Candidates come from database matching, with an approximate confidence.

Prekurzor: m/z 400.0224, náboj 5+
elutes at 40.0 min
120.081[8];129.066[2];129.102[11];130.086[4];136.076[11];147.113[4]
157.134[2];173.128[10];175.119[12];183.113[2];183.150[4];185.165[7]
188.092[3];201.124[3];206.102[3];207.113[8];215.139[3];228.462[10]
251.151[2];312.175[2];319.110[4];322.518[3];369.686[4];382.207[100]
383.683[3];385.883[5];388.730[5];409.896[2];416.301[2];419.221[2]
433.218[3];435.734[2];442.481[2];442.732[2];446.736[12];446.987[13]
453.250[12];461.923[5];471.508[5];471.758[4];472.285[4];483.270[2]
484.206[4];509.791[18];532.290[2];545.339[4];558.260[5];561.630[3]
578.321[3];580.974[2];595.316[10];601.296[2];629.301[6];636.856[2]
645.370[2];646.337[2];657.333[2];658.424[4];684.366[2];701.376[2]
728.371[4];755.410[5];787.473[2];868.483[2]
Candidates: {"LVTNRGEAHLELNAFRR": "highly likely, 90%"}
Formula: C86H142N30O25
Monoisotopic mass: 1995.0762 Da
Precursor error: -0.3 ppm
Matched intensity: 22%
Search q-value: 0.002
Species: Homo sapiens
Observed mass: 1995.076 Da
Stretches of unproven order: L1-V2, N4-A8, L12-R16
Peak identities: 120.081 immonium F, 175.119 y1, 185.165 a2, 385.883 y9+++, 388.730 y6++, 453.250 y7++, 509.791 y8++, 532.290 y4-NH3, 561.630 y14+++, 578.321 y9++, 595.316 y15+++, 646.337 y5-NH3

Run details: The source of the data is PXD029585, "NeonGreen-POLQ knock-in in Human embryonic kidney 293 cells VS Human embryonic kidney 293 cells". The sample under study is from Homo sapiens. The sample: strain: HEK-293T; material: nuclear extract; extract: mNeonGreen-Trap immunoprecipitation. enzyme=trypsin. The measurements used Orbitrap Exploris 480 as the mass spectrometer and HCD for fragmentation.